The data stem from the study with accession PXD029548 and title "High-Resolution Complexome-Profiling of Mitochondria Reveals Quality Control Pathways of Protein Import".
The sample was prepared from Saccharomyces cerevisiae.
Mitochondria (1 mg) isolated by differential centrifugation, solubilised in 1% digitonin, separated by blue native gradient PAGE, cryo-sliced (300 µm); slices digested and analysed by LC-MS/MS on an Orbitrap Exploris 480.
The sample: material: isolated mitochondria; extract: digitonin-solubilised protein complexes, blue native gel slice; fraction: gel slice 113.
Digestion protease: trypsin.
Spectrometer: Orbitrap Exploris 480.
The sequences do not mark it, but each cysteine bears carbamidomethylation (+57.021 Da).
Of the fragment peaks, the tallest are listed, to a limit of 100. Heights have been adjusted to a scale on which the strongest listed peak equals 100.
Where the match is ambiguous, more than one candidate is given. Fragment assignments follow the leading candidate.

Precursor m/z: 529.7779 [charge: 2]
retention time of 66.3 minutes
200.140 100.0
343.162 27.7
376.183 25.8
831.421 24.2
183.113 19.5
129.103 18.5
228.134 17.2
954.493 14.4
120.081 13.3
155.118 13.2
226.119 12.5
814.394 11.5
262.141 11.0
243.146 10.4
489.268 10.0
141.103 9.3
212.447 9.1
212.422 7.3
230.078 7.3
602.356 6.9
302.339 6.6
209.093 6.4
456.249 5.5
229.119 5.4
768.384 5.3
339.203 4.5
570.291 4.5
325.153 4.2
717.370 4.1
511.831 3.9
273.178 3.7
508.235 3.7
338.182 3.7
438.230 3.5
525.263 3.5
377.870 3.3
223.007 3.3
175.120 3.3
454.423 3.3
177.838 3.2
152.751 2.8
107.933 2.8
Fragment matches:
ion	m/z
a(2)+	200.140
b(2)+	228.134
DL internal	229.119
ND internal	230.078
NK internal	243.146
y(2)+	262.141
b(3)-NH3+	325.153
IND internal	343.162
y(3)+	376.183
INDL internal	456.249
y(4)+	489.268
b(5)+	570.291
y(5)+	602.356
y(6)+	717.370
y(7)-NH3+	814.394
y(7)+	831.421
Candidate: NINDLLNKD
Assignment confidence: firm
Modifications: none | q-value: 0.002 | Organism: Saccharomyces cerevisiae | Neutral mass: 1057.541 Da | Order not shown by the fragments: N1-I2, K8-D9